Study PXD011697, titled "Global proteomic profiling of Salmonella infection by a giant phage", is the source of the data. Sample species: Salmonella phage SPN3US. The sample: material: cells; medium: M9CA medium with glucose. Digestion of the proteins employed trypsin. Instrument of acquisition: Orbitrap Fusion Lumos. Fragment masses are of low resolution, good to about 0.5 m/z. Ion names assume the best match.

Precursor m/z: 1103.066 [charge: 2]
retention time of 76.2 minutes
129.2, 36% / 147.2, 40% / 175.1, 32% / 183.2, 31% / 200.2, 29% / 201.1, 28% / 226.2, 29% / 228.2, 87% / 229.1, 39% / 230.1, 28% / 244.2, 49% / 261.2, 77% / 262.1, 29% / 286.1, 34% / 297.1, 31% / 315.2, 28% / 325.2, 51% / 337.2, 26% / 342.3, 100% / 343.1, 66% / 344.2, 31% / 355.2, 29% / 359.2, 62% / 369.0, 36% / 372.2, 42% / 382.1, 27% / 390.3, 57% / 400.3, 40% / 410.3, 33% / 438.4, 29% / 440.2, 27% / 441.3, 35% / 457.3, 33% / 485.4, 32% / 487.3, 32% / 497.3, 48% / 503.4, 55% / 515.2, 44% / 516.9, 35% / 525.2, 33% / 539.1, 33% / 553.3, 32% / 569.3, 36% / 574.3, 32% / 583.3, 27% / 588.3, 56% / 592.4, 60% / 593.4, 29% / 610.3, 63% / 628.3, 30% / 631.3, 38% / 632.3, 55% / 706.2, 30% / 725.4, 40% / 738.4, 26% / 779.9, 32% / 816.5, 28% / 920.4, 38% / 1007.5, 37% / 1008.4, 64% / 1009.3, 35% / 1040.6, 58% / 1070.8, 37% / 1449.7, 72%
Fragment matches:
y1 +R	175.1
y3 +AL	359.2
y5 +ND	588.3
y7 +LD	816.5
y9 +SH	1040.6
y14	1449.7
y14++	725.4
b3 +DGL	286.1
b6 +GAT	515.2
b7 +L	628.3
b4-H2O	325.2
b6-H2O	497.3
b7-H2O	610.3
b8-H2O	738.4
a4	315.2
a6	487.3
Assignment: DGLGATLQPGAAISHLDNDALR
Posterior probability: 90%
Chemical formula: C93H153N29O33
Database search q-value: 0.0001
Measured neutral mass: 2204.117 Da
Stretches of unproven order: D1-L3, G4-T6, P9-I13, S14-H15, L16-D17, N18-D19, A20-L21